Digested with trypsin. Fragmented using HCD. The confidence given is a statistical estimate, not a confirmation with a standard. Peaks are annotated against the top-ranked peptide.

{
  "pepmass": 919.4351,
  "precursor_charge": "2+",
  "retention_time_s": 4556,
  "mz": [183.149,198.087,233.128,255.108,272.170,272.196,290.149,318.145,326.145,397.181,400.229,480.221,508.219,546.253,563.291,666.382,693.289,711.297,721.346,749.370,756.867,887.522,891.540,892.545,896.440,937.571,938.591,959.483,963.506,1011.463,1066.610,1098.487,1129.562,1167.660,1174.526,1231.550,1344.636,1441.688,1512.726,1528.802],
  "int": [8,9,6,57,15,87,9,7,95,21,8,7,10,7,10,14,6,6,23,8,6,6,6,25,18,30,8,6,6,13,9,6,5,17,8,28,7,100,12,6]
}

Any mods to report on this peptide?
Yes. Modification list: carbamylation on the N-terminus.

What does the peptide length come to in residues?
Its length is 16 residues.

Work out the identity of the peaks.
272.170 y2 +PR, 400.229 y3 +Q, 563.291 y4 +Y, 749.370 y5 +W, 896.440 y6 +F, 1011.463 y7 +D, 1174.526 y8 +Y, 1231.550 y9 +G, 1344.636 y10 +L, 1441.688 y11 +P, 721.346 y11++, 1512.726 y12 +A, 756.867 y12++, 198.087 b2 +(+43.01)-PG, 255.108 b3 +G, 326.145 b4 +A, 397.181 b5 +A, 546.253 internal PLGYD

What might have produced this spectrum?
(+43.01)-PGGAAPLGYDFWYQPR, confident, 99%

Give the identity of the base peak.
The ion at m/z 1441.688 is y11, corresponding to the last 11 residues (PLGYDFWYQPR), charge 1+.

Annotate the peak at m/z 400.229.
m/z 400.229 = y3; the last 3 residues (QPR), charge 1+.

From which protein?
Methanethiol oxidase (SELENBP1, Q13228), residues 180 to 195.